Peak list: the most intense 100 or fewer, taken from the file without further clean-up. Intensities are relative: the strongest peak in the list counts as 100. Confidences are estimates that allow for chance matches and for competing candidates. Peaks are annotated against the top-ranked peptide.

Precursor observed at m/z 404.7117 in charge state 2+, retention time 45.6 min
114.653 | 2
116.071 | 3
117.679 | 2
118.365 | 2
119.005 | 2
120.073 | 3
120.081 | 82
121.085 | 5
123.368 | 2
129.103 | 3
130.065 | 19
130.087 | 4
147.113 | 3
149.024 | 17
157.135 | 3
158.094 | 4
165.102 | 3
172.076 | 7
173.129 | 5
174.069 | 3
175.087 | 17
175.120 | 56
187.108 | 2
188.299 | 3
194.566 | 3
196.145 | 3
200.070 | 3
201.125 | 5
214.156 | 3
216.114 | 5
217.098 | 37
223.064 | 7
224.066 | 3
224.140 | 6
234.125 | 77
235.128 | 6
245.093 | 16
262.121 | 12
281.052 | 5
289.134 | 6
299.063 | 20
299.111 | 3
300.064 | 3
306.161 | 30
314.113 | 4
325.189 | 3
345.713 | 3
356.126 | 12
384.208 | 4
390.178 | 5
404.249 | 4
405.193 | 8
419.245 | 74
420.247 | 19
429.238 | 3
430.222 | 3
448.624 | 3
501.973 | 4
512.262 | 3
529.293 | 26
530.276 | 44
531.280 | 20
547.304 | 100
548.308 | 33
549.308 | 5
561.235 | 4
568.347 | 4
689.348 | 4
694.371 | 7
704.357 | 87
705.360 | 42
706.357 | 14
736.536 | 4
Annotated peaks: y4 = 547.304, immonium F = 120.081, a2 = 234.125, y3 = 419.245, y1 = 175.120, y4-NH3 = 530.276, y4 isotope = 548.308, y2 = 306.161, y4-H2O = 529.293, y4-NH3 isotope = 531.280, y3 isotope = 420.247, b2-NH3 = 245.093, b2 = 262.121, y5 = 694.371, a2 isotope = 235.128, y2-NH3 = 289.134, b3 = 390.178, y4 2nd isotope = 549.308, immonium F isotope = 121.085, y1-NH3 = 158.094
Proposed sequence: NFQLMR (prob. 99%)
Mods: none
Molecular formula: C35H57N11O9S
Error: +3.3 ppm
Explained intensity: 60%
Bond coverage: 5 of 5

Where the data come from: This one is from Homo sapiens. Enzymatic digestion was performed using trypsin. Ion dissociation was performed by HCD.